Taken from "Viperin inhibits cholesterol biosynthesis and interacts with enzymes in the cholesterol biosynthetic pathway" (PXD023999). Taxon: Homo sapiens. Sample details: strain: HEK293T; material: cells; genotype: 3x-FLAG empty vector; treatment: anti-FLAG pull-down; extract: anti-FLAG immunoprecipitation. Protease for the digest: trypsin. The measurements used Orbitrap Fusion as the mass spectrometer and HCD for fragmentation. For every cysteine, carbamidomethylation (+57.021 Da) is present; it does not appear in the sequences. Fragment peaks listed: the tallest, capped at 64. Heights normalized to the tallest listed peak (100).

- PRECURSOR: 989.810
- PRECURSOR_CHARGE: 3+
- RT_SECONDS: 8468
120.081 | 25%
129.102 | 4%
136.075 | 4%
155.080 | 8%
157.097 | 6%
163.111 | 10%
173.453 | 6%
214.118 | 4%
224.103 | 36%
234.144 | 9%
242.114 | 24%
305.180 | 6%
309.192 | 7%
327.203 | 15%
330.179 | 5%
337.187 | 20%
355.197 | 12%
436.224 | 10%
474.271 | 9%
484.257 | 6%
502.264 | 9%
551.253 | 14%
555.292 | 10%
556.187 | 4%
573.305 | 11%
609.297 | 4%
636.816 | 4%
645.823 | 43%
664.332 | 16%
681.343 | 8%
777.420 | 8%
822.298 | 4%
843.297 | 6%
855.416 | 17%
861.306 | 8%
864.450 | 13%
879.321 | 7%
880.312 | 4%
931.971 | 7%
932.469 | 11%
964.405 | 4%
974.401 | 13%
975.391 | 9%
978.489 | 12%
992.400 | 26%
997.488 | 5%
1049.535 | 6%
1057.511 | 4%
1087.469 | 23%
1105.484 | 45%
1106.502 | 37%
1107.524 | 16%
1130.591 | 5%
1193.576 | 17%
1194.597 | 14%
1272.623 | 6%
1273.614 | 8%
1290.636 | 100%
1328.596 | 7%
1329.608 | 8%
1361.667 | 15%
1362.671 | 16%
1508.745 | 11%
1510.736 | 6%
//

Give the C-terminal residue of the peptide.
That is lysine (K).

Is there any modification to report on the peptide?
No, there is none to report.

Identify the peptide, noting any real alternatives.
EAGCSSETGLLPGSIFAPSGANSLLDMASK - near certain, 99%

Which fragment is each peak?
234.144 = y2, 305.180 = y3, 436.224 = y4, 551.253 = y5, 664.332 = y6, 777.420 = y7, 864.450 = y8, 978.489 = y9, 1049.535 = y10, 1193.576 = y12, 1290.636 = y13, 645.823 = y13++, 1361.667 = y14, 681.343 = y14++, 1508.745 = y15, 931.971 = y19++, 822.298 = b8, 879.321 = b9, 992.400 = b10, 1105.484 = b11, 129.102 = y1-H2O, 1272.623 = y13-H2O, 1273.614 = y13-NH3, 636.816 = y13-H2O++, 861.306 = b9-H2O, 974.401 = b10-H2O, 1087.469 = b11-H2O, 1328.596 = b14-H2O, 964.405 = a10, 155.080 = int. PG, 224.103 = int. PGS-H2O, 242.114 = int. PGS, 355.197 = int. LPGS, 502.264 = int. PGSIF, 573.305 = int. PGSIFA, 120.081 = imm F, 932.469 = y19++ isotope, 1329.608 = b14-H2O isotope, 1362.671 = y14 isotope

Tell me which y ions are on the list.
y2, y3, y4, y5, y6, y7, y8, y9, y10, y12, y13, y14, y15 and y19.